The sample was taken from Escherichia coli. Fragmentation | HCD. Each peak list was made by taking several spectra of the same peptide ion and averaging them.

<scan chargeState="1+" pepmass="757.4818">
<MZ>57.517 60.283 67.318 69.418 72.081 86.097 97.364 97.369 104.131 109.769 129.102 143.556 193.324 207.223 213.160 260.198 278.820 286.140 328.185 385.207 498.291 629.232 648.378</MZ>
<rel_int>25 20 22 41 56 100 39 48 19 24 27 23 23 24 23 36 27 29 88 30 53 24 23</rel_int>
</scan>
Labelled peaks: 72.08 (V immonium) | 86.10 (L/I immonium) | 129.10 (y1-H2O) | 213.16 (b2) | 260.20 (y2) | 286.14 (internal DAV) | 328.19 (b3) | 498.29 (b5)
Likeliest peptide: VLDAVLK, probability 98%
Modified residues: none
Monoisotopic mass: 756.4745 Da
Matched intensity: 50%
Cleavages seen: 3 of 6
Species: Escherichia coli
Stretches of unproven order: V1-L2, A4-V5, L6-K7